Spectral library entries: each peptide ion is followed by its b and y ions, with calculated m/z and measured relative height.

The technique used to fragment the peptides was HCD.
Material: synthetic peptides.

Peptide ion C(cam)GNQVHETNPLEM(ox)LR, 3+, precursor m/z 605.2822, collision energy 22
175.119 0.07 = y1
218.059 0.08 = b2
348.648 0.05 = b6(2+)
387.713 1.00 = y6(2+)
413.169 0.16 = b7(2+)
444.734 0.05 = y7(2+)
463.693 0.14 = b8(2+)
520.714 0.78 = b9(2+)
564.281 0.55 = y4
569.241 0.17 = b10(2+)
625.783 0.13 = b11(2+)
628.309 0.13 = y10(2+)
677.365 0.15 = y5
677.843 0.17 = y11(2+)
741.872 0.07 = y12(2+)
774.418 0.80 = y6
798.894 0.26 = y13(2+)
827.404 0.13 = y14(2+)
888.461 0.13 = y7
1040.421 0.31 = b9

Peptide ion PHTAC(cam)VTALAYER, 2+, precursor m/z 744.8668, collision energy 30
175.119 0.08 = y1
235.119 1.00 = b2
304.162 0.02 = y2
336.167 0.08 = b3
407.204 0.04 = b4
467.225 0.02 = y3
538.262 0.05 = y4
567.234 0.02 = b5
651.346 0.05 = y5
666.303 0.05 = b6
696.340 0.32 = y12(2+)
722.383 0.07 = y6
823.431 0.21 = y7
838.388 0.02 = b8
922.499 0.12 = y8
951.472 0.02 = b9
1082.530 0.27 = y9
1153.567 0.39 = y10
1254.615 0.82 = y11

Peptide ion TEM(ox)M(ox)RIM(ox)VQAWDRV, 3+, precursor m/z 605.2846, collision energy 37
118.086 0.04 = y1
231.098 0.49 = b2
274.187 0.57 = y2
341.138 0.06 = b5(2+)
378.133 0.06 = b3
389.214 0.18 = y3
397.680 0.10 = b6(2+)
471.198 0.20 = b7(2+)
575.294 0.52 = y4
645.343 0.09 = y10(2+)
646.331 1.00 = y5
681.269 0.05 = b5
718.860 0.11 = y11(2+)
774.389 0.58 = y6
792.378 0.14 = y12(2+)
873.458 0.31 = y7
941.389 0.06 = b7
1020.493 0.06 = y8

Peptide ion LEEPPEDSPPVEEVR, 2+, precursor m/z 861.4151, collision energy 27
243.134 0.05 = b2
274.187 0.02 = y2
372.177 0.01 = b3
403.230 0.01 = y3
532.273 0.01 = y4
627.304 0.06 = y11(2+)
675.830 1.00 = y12(2+)
728.394 0.02 = y6
740.352 0.02 = y13(2+)
825.446 0.08 = y7
897.384 0.01 = b8
912.479 0.05 = y8
1027.505 0.02 = y9
1253.601 0.05 = y11
1350.654 0.03 = y12

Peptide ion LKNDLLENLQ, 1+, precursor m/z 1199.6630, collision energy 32
147.076 0.10 = y1
242.186 0.17 = b2
260.160 0.17 = y2
356.229 0.16 = b3
471.256 0.79 = b4
584.340 1.00 = b5
616.330 0.09 = y5
697.424 0.91 = b6
826.467 0.77 = b7
940.510 0.60 = b8
1053.594 0.68 = b9
1086.579 0.10 = y9

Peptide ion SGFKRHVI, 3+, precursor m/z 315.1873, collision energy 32
132.102 0.96 = y1
145.061 0.54 = b2
231.170 0.40 = y2
326.716 0.34 = y5(2+)
357.196 0.56 = b6(2+)
368.229 0.26 = y3
400.250 0.19 = y6(2+)
428.761 0.44 = y7(2+)
524.330 0.66 = y4
576.325 0.29 = b5
652.425 1.00 = y5
713.384 0.13 = b6

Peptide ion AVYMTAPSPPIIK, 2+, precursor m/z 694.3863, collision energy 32
147.113 0.06 = y1
171.113 0.17 = b2
260.197 0.05 = y2
334.176 0.41 = b3
376.239 0.10 = y7(2+)
411.758 0.01 = y8(2+)
465.217 0.03 = b4
470.334 0.09 = y4
566.264 0.03 = b5
567.386 1.00 = y5
637.301 0.02 = b6
654.419 0.11 = y6
751.471 0.98 = y7
822.508 0.32 = y8
923.556 0.43 = y9
1054.597 0.16 = y10
1217.660 0.09 = y11

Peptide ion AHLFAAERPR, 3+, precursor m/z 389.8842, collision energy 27
175.119 0.02 = y1
209.103 0.31 = b2
214.640 0.03 = y3(2+)
272.172 0.03 = y2
322.187 0.04 = b3
350.198 0.04 = y6(2+)
423.733 0.38 = y7(2+)
428.273 0.02 = y3
469.256 0.01 = b4
480.275 1.00 = y8(2+)
540.293 0.04 = b5
548.804 0.04 = y9(2+)
611.330 0.03 = b6
628.353 0.01 = y5
699.390 0.03 = y6

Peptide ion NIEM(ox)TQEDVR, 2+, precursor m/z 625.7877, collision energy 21
175.119 0.09 = y1
228.134 0.48 = b2
274.187 0.20 = y2
357.177 0.16 = b3
389.214 0.08 = y3
504.212 0.11 = b4
512.224 0.38 = y8(2+)
518.257 0.12 = y4
568.766 0.12 = y9(2+)
605.260 0.05 = b5
646.315 0.12 = y5
733.319 0.05 = b6
747.363 0.20 = y6
862.361 0.05 = b7
894.399 0.31 = y7
977.388 0.09 = b8
1023.441 1.00 = y8
1076.456 0.05 = b9